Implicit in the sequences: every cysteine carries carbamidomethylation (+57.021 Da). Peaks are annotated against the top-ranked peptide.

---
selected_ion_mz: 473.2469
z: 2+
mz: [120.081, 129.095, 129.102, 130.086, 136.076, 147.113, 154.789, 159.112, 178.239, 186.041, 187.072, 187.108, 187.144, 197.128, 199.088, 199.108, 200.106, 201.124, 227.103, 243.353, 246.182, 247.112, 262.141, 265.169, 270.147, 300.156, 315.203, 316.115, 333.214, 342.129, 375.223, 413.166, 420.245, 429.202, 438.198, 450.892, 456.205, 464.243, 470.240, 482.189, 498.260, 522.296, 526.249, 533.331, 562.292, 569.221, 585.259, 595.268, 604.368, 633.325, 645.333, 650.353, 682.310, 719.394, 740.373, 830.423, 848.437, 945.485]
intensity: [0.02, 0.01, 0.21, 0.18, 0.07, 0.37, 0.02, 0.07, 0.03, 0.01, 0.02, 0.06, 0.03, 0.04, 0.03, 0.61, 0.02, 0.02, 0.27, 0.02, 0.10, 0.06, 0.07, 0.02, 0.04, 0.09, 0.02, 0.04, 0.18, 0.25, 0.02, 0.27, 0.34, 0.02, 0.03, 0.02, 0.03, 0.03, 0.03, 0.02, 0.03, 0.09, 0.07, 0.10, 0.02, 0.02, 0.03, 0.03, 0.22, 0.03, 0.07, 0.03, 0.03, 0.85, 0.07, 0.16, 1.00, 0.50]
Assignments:
y1 +K 147.113
y2 +V 246.182
y3 +S 333.214
y4 +S 420.245
y5 +I 533.331
y6 +A 604.368
y7 +D 719.394
y8 +E 848.437
b2 +PE 227.103
b3 +D 342.129
b4 +A 413.166
b5 +I 526.249
y1-H2O 129.102
y1-NH3 130.086
y3-H2O 315.203
y8-H2O 830.423
b6-H2O 595.268
b7-H2O 682.310
a2 199.108
p-H2O^2 464.243
p 945.485
SV-CO internal 159.112
DA internal 187.072
SV internal 187.108
IS internal 201.124
DAI internal 300.156
EDA internal 316.115
ID: PEDAISSVK, 99%
Modifications: none | Theoretical neutral mass: 944.4815 Da | Matched intensity: 85% | Backbone bonds with an ion: 8 of 8 | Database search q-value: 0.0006 | Organism: Trichoplusia ni | Measured neutral mass: 944.479 Da | Residues whose order the peaks leave open: none

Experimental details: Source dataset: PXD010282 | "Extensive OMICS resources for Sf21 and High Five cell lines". Organisms in this study: Spodoptera frugiperda and Trichoplusia ni. Experimental condition: strain: High Five; material: cells; extract: tryptic peptides, high pH reversed-phase prefractionated; method: MaxQuant Andromeda peak list, HCD FTMS. Digestion protease: trypsin. The peak lists were processed by MaxQuant, which moves fragments of known charge to their 1+ m/z.